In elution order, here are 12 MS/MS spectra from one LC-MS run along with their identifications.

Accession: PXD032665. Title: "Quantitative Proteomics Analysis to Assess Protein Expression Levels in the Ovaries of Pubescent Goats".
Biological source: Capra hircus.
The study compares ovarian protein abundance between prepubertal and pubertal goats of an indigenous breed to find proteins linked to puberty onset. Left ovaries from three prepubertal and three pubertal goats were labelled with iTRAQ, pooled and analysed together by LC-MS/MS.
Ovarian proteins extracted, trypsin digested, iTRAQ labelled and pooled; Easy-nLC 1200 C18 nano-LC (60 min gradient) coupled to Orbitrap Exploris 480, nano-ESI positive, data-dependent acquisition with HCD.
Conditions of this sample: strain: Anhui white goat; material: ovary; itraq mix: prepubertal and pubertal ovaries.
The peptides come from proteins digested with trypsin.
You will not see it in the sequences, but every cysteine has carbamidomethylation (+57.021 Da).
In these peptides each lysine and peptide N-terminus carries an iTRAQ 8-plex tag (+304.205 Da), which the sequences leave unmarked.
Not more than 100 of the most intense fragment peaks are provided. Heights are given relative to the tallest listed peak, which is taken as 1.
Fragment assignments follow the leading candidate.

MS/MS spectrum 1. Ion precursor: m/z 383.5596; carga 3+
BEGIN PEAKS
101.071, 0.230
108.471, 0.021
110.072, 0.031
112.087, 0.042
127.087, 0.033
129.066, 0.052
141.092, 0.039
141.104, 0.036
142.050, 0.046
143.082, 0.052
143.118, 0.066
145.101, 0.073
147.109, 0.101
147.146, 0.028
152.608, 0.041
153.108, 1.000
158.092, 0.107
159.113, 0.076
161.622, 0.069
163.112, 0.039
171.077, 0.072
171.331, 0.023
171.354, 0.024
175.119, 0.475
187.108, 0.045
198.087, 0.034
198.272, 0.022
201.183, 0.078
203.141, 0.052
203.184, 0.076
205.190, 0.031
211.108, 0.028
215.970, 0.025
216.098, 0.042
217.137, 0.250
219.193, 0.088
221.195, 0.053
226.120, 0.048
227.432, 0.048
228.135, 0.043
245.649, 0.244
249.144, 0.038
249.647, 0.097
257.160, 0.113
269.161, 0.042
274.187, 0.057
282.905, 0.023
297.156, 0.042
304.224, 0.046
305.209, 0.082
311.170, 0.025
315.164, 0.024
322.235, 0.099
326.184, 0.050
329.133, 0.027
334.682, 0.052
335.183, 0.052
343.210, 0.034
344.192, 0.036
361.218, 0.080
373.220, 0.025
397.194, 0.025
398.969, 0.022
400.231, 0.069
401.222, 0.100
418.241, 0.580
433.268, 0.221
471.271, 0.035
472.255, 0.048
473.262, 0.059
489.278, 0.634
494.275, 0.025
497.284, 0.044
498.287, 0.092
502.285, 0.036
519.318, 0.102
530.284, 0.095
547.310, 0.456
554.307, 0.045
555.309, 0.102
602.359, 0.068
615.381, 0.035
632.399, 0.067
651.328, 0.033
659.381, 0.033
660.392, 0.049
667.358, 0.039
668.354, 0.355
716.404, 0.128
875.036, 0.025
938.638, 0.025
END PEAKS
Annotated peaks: [(101.071, "immonium Q"), (112.087, "immonium R-NH3"), (129.066, "AG internal"), (158.092, "y1-NH3"), (159.113, "SV-CO internal"), (175.119, "y1"), (187.108, "SV internal"), (198.087, "AGS-H2O internal"), (216.098, "AGS internal"), (228.135, "GGL internal"), (257.160, "y2-NH3"), (274.187, "y2"), (305.209, "cleaved tag"), (315.164, "AGSV internal"), (343.210, "y3-H2O"), (344.192, "y3-NH3"), (361.218, "y3"), (400.231, "y4-H2O"), (401.222, "y4-NH3"), (418.241, "y4"), (433.268, "b1"), (471.271, "y5-H2O"), (472.255, "y5-NH3"), (473.262, "b2-NH3"), (489.278, "y5"), (519.318, "a3"), (530.284, "b3-NH3"), (547.310, "b3"), (602.359, "y6"), (632.399, "a4"), (659.381, "y7"), (660.392, "b4"), (716.404, "y8")]
Assignment: QGGLAGSVR
Match probability: 99%
Lower-ranked matches: n/a

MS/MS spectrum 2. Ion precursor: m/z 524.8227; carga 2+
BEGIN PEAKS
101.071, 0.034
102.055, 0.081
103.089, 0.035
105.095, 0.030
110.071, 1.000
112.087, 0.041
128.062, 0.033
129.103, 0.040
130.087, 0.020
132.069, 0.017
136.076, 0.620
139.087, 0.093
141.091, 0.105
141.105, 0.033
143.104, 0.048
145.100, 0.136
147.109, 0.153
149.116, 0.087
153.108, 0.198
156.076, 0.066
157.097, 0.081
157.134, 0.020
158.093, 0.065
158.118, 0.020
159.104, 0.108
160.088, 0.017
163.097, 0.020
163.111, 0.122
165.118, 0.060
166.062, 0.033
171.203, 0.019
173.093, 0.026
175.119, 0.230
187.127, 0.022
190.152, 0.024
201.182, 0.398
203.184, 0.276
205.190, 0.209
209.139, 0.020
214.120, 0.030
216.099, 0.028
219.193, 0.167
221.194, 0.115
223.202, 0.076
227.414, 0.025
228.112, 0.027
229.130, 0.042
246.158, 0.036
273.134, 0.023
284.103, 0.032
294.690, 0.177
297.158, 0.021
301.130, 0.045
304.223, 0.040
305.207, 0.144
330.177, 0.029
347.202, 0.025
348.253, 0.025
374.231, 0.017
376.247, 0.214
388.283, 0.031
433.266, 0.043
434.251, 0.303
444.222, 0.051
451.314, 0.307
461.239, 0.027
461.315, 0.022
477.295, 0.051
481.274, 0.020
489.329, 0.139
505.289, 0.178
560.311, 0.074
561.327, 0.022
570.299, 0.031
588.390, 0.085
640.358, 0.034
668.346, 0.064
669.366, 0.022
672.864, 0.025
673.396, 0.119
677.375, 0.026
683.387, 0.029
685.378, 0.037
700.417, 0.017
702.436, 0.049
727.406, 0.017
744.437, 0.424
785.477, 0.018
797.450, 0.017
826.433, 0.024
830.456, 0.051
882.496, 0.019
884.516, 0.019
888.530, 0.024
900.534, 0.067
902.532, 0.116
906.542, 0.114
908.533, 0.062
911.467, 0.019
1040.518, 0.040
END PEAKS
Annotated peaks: [(112.087, "immonium R-NH3"), (158.093, "y1-NH3"), (175.119, "y1"), (229.130, "y2-NH3"), (246.158, "y2"), (330.177, "y3-NH3"), (347.202, "y3"), (348.253, "a1"), (376.247, "b1"), (444.222, "y4-NH3"), (461.239, "y4"), (489.329, "b2"), (560.311, "y5"), (588.390, "b3"), (673.396, "y6"), (702.436, "b4"), (785.477, "b5-H2O")]
Assignment: AIVNTAR
Match probability: 90%
Lower-ranked matches: n/a

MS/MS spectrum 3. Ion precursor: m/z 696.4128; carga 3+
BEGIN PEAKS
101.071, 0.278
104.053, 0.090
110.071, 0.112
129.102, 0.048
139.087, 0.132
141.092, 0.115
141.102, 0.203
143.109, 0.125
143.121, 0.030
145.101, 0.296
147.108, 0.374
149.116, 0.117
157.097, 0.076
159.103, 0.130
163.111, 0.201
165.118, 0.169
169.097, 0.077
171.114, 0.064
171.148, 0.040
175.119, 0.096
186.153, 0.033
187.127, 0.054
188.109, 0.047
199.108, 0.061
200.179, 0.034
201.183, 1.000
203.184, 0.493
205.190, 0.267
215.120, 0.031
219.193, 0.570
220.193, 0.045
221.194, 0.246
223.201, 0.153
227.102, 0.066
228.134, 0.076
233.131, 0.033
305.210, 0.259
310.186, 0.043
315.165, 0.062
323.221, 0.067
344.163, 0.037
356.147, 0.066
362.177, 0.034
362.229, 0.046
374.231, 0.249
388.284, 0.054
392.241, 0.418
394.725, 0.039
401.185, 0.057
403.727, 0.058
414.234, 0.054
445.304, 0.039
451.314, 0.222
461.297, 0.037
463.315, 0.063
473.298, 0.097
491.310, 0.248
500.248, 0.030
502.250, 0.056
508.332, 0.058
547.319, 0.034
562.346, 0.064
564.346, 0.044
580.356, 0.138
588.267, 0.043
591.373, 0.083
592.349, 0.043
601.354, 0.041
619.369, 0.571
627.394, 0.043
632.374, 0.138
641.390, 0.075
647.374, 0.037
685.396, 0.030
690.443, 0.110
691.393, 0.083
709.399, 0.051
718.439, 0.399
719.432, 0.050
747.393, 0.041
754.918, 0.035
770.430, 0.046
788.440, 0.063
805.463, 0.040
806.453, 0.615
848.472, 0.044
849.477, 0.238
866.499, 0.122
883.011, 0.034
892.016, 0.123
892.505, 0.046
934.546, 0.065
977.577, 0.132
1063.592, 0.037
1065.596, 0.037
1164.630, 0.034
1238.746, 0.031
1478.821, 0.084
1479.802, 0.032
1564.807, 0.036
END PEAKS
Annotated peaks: [(101.071, "immonium Q"), (104.053, "immonium M"), (305.210, "cleaved tag"), (392.241, "b1"), (394.725, "y4-H2O++"), (403.727, "y4++"), (451.314, "y1"), (463.315, "a2"), (473.298, "b2-H2O"), (491.310, "b2"), (562.346, "y2-H2O"), (580.356, "y2"), (591.373, "a3"), (601.354, "b3-H2O"), (619.369, "b3"), (641.390, "b6++"), (685.396, "y6++"), (690.443, "a4"), (691.393, "y3-H2O"), (709.399, "y3"), (718.439, "b4"), (788.440, "y4-H2O"), (806.453, "y4"), (849.477, "b5"), (1238.746, "y5")]
Assignment: SVQVMKPEEK
Match probability: 99%
Lower-ranked matches: n/a

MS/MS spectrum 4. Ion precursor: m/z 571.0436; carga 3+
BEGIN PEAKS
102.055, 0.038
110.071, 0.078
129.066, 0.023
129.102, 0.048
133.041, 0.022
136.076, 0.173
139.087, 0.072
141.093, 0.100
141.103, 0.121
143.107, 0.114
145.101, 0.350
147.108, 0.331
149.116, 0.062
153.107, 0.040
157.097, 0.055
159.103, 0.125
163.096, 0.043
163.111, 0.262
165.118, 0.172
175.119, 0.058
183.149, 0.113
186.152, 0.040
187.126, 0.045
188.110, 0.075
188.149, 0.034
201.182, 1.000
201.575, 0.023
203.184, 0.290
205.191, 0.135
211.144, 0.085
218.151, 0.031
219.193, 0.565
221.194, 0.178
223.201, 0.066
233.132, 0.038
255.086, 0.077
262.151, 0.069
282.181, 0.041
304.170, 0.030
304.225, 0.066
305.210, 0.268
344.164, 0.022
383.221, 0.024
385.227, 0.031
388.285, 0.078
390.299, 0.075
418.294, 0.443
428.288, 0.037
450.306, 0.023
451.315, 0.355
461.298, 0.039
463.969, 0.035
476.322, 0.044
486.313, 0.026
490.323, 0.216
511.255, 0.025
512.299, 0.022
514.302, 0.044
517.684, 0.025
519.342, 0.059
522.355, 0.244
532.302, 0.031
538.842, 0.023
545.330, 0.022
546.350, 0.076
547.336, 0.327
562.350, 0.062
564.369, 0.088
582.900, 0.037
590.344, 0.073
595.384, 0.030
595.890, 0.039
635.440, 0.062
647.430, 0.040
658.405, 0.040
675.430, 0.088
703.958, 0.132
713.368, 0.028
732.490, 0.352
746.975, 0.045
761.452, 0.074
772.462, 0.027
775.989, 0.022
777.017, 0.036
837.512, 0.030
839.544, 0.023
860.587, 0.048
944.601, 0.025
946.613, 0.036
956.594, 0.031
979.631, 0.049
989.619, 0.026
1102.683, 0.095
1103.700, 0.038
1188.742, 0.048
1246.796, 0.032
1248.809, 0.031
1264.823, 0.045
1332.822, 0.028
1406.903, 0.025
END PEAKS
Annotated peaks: [(102.055, "immonium E"), (282.181, "PLA internal"), (305.210, "cleaved tag"), (390.299, "a1"), (418.294, "b1"), (451.315, "y1"), (490.323, "b3++"), (519.342, "a2"), (522.355, "y2"), (538.842, "b4++"), (547.336, "b2"), (582.900, "y5++"), (595.384, "b5++"), (595.890, "b5++ isotope"), (635.440, "y3"), (647.430, "y6++"), (732.490, "y4"), (979.631, "b3")]
Assignment: LEKPLAK
Match probability: 99%
Lower-ranked matches: n/a

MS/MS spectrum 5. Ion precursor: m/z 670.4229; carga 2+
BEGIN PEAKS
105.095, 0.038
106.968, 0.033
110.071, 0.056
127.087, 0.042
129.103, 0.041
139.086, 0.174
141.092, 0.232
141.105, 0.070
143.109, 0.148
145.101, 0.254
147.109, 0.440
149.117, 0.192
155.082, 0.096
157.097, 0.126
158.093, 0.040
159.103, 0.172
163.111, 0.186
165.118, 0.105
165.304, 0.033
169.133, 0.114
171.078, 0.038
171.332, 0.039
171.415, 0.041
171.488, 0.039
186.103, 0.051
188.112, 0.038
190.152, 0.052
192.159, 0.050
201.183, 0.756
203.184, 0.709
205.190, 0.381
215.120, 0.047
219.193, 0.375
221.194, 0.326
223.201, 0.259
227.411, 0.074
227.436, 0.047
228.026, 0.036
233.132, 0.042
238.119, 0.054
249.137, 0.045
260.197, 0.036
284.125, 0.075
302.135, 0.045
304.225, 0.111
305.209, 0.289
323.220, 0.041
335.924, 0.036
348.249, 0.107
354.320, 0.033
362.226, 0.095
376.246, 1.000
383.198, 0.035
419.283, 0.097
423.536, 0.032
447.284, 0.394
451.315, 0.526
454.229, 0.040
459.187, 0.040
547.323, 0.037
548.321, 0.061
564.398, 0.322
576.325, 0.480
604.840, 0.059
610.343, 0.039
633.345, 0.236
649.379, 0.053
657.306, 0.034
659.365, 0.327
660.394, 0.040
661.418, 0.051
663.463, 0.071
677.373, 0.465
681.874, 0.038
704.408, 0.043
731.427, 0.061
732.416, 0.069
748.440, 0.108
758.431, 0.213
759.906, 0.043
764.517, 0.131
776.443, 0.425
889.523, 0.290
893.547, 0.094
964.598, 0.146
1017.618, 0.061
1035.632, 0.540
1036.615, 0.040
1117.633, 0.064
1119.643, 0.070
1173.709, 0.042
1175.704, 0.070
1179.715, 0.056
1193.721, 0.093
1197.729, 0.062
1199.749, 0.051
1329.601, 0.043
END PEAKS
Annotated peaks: [(302.135, "AET internal"), (305.209, "cleaved tag"), (348.249, "a1"), (376.246, "b1"), (419.283, "a2"), (447.284, "b2"), (451.315, "y1"), (564.398, "y2"), (576.325, "b3"), (649.379, "a4"), (659.365, "b4-H2O"), (661.418, "precursor-H2O++"), (663.463, "y3"), (677.373, "b4"), (748.440, "a5"), (758.431, "b5-H2O"), (764.517, "y4"), (776.443, "b5"), (889.523, "b6"), (893.547, "y5"), (964.598, "y6")]
Assignment: AAETVLK
Match probability: 99%
Lower-ranked matches: n/a

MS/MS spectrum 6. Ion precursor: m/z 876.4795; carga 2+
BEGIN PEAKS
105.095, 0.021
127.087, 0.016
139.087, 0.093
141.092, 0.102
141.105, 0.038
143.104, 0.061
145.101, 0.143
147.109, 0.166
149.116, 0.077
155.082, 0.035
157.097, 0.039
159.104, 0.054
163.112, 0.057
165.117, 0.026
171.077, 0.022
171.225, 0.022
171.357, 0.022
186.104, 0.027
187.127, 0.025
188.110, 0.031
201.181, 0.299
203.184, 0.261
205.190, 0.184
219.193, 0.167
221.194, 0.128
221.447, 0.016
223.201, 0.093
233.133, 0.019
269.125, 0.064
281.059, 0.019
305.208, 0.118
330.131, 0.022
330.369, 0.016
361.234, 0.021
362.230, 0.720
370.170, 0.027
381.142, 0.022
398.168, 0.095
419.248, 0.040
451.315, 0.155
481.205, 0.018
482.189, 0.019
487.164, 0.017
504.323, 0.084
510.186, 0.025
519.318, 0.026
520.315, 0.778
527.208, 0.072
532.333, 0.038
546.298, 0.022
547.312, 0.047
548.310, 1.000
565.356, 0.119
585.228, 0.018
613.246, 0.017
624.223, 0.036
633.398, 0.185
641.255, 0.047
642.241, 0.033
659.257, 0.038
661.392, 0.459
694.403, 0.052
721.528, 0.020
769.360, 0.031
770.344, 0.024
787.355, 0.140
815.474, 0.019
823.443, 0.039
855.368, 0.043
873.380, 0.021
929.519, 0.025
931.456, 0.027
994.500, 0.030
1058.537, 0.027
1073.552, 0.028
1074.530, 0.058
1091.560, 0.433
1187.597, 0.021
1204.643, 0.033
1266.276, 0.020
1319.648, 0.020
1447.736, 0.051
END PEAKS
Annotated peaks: [(127.087, "PG-CO internal"), (155.082, "PG internal"), (269.125, "PGN internal"), (362.230, "b1"), (451.315, "y1"), (520.315, "a2"), (527.208, "PGNEE internal"), (548.310, "b2"), (565.356, "y2"), (633.398, "a3"), (661.392, "b3"), (694.403, "y3"), (815.474, "b5"), (823.443, "y4"), (929.519, "b6"), (994.500, "y6"), (1058.537, "b7"), (1073.552, "y7-H2O"), (1074.530, "y7-NH3"), (1091.560, "y7"), (1187.597, "b8"), (1204.643, "y8")]
Assignment: GWIPGNEENK
Match probability: 99%
Lower-ranked matches: n/a

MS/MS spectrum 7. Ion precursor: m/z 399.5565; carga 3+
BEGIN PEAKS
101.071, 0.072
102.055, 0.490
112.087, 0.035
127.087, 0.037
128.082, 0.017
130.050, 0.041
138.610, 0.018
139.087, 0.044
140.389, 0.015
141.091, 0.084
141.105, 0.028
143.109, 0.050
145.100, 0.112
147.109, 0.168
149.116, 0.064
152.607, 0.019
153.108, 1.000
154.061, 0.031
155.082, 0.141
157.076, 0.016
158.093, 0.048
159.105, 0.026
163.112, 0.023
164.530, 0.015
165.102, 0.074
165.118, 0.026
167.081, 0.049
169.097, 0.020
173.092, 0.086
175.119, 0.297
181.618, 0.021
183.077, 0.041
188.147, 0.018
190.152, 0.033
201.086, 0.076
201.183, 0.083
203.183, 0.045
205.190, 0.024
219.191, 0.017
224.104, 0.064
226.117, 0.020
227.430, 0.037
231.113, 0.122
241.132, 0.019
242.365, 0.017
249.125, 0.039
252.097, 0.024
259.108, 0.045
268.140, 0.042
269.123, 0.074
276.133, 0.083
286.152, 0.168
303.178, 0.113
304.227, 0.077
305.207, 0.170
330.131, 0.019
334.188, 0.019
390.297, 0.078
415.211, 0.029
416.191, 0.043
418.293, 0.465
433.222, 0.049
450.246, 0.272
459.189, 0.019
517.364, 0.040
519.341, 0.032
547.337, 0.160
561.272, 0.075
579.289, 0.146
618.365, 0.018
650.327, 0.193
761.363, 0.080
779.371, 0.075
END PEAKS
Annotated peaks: [(101.071, "immonium Q"), (102.055, "immonium E"), (112.087, "immonium R-NH3"), (158.093, "y1-NH3"), (175.119, "y1"), (286.152, "y2-NH3"), (303.178, "y2"), (330.131, "EAE internal"), (390.297, "a1"), (418.293, "b1"), (433.222, "y3-NH3"), (450.246, "y3"), (519.341, "a2"), (547.337, "b2"), (561.272, "y4-H2O"), (579.289, "y4"), (618.365, "b3"), (650.327, "y5"), (761.363, "y6-H2O"), (779.371, "y6")]
Assignment: LEAEFQR
Match probability: 99%
Lower-ranked matches: n/a

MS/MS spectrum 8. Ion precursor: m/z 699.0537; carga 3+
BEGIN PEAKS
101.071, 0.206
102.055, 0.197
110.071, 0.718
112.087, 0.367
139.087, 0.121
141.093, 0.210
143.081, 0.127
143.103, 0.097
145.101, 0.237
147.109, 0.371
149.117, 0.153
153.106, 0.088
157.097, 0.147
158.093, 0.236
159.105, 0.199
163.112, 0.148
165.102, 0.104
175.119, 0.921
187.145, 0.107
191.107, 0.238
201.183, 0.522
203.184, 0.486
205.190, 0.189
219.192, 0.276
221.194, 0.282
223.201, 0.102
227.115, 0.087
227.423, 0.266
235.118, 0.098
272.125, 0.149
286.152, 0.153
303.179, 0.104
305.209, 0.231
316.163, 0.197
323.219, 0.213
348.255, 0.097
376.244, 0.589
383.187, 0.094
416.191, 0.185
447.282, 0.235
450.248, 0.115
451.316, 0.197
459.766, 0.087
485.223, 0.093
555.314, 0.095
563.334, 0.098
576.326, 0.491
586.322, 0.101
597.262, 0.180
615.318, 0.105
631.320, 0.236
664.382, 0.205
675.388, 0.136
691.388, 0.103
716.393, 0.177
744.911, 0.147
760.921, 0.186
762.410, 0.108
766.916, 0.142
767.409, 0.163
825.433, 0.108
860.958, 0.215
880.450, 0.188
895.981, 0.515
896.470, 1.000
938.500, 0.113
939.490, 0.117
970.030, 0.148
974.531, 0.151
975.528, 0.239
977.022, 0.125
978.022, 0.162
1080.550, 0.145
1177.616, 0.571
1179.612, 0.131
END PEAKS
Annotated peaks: [(101.071, "immonium Q"), (102.055, "immonium E"), (112.087, "immonium R-NH3"), (158.093, "y1-NH3"), (175.119, "y1"), (286.152, "y2-NH3"), (303.179, "y2"), (305.209, "cleaved tag"), (348.255, "a1"), (376.244, "b1"), (447.282, "b2"), (450.248, "y3"), (459.766, "b6++"), (563.334, "y4"), (576.326, "b3"), (664.382, "y5"), (675.388, "b4"), (716.393, "b11++"), (766.916, "b12++"), (880.450, "y7"), (975.528, "y8-H2O"), (1080.550, "y9"), (1177.616, "y10")]
Assignment: AAEVSRPSLSETLFQR
Match probability: 99%
Lower-ranked matches: n/a

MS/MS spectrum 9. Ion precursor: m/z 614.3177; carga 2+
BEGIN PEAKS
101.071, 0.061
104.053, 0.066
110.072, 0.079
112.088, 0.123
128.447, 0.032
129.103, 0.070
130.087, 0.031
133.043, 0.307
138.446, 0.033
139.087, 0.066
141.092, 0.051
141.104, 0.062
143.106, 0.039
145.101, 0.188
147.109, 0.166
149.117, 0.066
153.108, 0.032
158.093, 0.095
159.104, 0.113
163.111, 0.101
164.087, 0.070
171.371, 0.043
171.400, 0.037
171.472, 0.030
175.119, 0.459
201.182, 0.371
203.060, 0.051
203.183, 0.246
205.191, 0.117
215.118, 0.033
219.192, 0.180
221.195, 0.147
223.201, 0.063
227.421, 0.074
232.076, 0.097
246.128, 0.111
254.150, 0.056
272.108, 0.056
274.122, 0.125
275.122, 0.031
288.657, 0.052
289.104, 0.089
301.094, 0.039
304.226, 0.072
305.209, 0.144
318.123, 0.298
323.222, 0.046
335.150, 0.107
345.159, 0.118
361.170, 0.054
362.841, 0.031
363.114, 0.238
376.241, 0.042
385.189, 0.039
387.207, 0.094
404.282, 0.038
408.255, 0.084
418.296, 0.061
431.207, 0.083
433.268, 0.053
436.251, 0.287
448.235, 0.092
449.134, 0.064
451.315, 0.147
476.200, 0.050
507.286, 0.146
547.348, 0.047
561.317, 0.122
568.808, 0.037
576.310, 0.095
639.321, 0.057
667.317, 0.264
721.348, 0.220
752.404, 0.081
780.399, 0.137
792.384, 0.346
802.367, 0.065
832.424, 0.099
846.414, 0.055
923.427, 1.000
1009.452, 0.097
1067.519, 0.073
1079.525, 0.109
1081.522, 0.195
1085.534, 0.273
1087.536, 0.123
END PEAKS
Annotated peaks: [(104.053, "immonium M"), (112.088, "immonium R-NH3"), (133.043, "immonium C(cam)"), (158.093, "y1-NH3"), (175.119, "y1"), (305.209, "cleaved tag"), (318.123, "y2-NH3"), (335.150, "y2"), (345.159, "ACL internal"), (387.207, "CLL internal"), (408.255, "a1"), (431.207, "y3-NH3"), (436.251, "b1"), (448.235, "y3"), (507.286, "b2"), (561.317, "y4"), (639.321, "a3"), (667.317, "b3"), (721.348, "y5"), (752.404, "a4"), (780.399, "b4"), (792.384, "y6")]
Assignment: MACLLCR
Match probability: 99%
Lower-ranked matches: n/a

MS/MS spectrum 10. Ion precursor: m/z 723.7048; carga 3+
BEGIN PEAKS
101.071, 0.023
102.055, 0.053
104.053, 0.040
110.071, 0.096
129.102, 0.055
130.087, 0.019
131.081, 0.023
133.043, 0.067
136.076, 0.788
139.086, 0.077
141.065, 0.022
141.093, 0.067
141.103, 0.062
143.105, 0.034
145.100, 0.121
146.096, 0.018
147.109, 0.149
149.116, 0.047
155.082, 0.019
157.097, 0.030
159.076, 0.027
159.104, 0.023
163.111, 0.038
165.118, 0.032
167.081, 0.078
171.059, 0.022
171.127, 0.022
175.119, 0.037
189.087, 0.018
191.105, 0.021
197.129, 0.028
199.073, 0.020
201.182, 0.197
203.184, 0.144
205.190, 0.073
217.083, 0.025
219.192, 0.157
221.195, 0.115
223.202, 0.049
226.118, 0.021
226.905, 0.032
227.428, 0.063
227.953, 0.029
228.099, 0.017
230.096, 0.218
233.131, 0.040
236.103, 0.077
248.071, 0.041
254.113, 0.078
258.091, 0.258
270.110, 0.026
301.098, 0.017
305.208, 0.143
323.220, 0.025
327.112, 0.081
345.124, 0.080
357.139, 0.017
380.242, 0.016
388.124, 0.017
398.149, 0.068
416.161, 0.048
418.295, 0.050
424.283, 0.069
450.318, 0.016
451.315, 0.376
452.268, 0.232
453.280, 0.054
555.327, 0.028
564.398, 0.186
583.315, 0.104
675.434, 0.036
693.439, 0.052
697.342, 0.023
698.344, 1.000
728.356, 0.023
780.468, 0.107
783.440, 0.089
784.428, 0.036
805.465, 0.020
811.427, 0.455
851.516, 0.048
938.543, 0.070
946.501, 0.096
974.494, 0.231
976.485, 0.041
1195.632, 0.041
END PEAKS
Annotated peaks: [(102.055, "immonium E"), (104.053, "immonium M"), (131.081, "SA-CO internal"), (133.043, "immonium C(cam)"), (136.076, "immonium Y"), (141.065, "SA-H2O internal"), (159.076, "SA internal"), (230.096, "PC-CO internal"), (248.071, "CS internal"), (258.091, "PC internal"), (305.208, "cleaved tag"), (424.283, "a1"), (451.315, "y1"), (555.327, "a2"), (564.398, "y2"), (583.315, "b2"), (675.434, "y3-H2O"), (693.439, "y3"), (698.344, "b3"), (780.468, "y4"), (811.427, "b4"), (851.516, "y5"), (938.543, "y6"), (974.494, "b5"), (1195.632, "y8")]
Assignment: FMDLYPCSASELK
Match probability: 99%
Lower-ranked matches: n/a

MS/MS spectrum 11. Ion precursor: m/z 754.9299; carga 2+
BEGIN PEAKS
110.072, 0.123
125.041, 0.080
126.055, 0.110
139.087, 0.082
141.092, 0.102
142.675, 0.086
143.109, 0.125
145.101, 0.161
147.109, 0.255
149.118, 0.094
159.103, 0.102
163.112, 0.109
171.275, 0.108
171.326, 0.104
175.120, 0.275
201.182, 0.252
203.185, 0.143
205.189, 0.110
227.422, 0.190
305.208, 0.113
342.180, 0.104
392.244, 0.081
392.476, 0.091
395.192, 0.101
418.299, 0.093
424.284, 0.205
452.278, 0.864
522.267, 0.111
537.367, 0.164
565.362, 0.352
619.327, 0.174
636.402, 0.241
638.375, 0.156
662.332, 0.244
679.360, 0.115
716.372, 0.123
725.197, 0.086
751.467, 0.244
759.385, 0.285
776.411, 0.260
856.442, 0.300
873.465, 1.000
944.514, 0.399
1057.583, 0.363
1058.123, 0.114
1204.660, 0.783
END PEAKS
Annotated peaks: [(175.120, "y1"), (342.180, "PPF internal"), (424.284, "a1"), (452.278, "b1"), (537.367, "a2"), (565.362, "b2"), (636.402, "b3"), (662.332, "y5-NH3"), (679.360, "y5"), (759.385, "y6-NH3"), (776.411, "y6"), (856.442, "y7-NH3"), (873.465, "y7"), (944.514, "y8"), (1057.583, "y9")]
Assignment: FLAPPPPFYR
Match probability: 99%
Lower-ranked matches: n/a

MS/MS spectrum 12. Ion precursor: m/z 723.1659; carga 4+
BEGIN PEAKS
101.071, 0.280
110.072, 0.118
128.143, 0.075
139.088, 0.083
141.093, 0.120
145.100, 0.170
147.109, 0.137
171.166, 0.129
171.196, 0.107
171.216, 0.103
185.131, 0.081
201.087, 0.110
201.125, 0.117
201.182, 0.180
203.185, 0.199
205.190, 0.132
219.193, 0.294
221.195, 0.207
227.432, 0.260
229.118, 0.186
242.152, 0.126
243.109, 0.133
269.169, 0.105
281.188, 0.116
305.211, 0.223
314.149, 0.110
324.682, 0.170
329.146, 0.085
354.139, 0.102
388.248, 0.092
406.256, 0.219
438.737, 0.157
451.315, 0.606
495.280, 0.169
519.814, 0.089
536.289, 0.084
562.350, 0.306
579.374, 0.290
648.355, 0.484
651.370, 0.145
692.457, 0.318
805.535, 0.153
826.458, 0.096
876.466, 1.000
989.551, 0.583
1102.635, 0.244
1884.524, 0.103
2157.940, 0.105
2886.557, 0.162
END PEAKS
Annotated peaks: [(101.071, "immonium Q"), (201.087, "AE internal"), (229.118, "ID internal"), (243.109, "NQ internal"), (305.211, "cleaved tag"), (329.146, "QAE internal"), (406.256, "b1"), (451.315, "y1"), (562.350, "y2-NH3"), (579.374, "y2"), (648.355, "b3"), (692.457, "y3"), (805.535, "y4"), (876.466, "b5"), (989.551, "b6"), (1102.635, "b7")]
Assignment: TNQIDLLQAEVIENQAIIQK
Match probability: 90%
Lower-ranked matches: n/a